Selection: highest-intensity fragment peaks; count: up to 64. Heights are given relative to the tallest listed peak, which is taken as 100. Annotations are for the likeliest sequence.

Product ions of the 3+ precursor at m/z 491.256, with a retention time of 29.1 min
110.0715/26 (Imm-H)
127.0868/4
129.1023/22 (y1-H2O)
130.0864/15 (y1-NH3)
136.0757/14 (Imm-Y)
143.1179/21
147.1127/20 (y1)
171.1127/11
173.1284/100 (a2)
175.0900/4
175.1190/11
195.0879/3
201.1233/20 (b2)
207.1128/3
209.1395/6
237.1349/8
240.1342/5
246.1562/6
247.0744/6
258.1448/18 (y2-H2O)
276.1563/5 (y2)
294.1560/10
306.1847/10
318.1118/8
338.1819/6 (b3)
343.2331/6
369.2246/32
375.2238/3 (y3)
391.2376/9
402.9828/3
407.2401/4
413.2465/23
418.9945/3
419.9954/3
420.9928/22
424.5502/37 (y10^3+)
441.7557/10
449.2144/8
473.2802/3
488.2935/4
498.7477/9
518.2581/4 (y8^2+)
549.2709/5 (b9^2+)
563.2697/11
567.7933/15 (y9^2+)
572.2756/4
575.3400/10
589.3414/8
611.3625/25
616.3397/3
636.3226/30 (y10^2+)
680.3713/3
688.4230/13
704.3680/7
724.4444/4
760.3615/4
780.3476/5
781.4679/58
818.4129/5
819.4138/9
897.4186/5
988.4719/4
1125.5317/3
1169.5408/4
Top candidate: TVHVDRPYEVEK, very high
Modified residues: none; Calculated monoisotopic mass: 1470.7467 Da; Share of listed intensity explained: 44%; Bonds covered: 6 of 11; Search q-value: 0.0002; Order taken from the database: T1-V2, D5-E9

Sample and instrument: The sample analysed here came from Phaffia rhodozyma. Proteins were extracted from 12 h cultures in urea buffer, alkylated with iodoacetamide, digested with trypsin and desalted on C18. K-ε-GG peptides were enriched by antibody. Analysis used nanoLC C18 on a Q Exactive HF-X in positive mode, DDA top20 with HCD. Experimental condition: strain: CBS 6938; genotype: wild type; material: cells; time: 12 h culture; extract: K-ε-GG ubiquitin remnant peptide enrichment. Protease for the digest: trypsin. Recorded with HCD fragmentation (instrument: Q Exactive HF-X).